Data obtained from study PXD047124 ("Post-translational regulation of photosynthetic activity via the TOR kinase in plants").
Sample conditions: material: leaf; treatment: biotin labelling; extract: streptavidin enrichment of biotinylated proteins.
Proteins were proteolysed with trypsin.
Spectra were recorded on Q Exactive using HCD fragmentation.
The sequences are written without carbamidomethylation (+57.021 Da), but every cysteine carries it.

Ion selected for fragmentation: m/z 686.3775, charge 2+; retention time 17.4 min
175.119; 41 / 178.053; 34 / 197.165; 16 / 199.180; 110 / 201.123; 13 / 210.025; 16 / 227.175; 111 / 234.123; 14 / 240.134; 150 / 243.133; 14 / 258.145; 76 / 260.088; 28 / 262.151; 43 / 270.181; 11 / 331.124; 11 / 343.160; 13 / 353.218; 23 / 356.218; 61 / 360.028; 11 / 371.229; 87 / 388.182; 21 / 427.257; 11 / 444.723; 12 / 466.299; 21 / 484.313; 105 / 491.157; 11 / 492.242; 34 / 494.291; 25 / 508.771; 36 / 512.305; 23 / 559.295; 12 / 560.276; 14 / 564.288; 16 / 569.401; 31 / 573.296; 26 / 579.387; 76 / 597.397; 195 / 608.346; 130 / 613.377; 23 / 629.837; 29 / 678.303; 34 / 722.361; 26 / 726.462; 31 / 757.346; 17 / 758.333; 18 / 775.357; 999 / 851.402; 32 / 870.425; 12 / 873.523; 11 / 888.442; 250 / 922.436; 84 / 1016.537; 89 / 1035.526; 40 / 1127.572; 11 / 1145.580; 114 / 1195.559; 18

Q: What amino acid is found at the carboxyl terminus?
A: R = arginine.

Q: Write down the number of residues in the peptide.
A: Peptide length = 12 residues.

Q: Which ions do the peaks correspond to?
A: y1 (175.119), y2 (262.151), y4 (492.242), y6 (678.303), y7 (775.357), y7 2+ (388.182), y8 (888.442), y8 2+ (444.723), y9 (1016.537), y9 2+ (508.771), y10 (1145.580), y10 2+ (573.296), y11 2+ (629.837), b2 (227.175), b3 (356.218), b4 (484.313), b5 (597.397), y7-H2O (757.346), y7-NH3 (758.333), y8-H2O (870.425), y10-H2O (1127.572), y10-H2O 2+ (564.288), b4-H2O (466.299), b5-H2O (579.387), a2 (199.180), a5 (569.401), int. EK-H2O (240.134), int. LE (243.133), int. EK (258.145), int. LEK-H2O (353.218), int. LEK (371.229)

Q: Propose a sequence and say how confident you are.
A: ILEKLPGETESR
Confidence: 0.99

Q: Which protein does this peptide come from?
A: Vesicle-associated membrane protein 714 isoform X1 (LOC104237012, A0A1U7XR09, Nicotiana sylvestris), residues 32 to 43; number of other genes with the same peptide: 2.

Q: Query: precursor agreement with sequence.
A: The computed m/z is 686.3775; the error is therefore -0.1 ppm.

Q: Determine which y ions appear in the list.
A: y1, y2, y4, y6, y7, y8, y9, y10 and y11.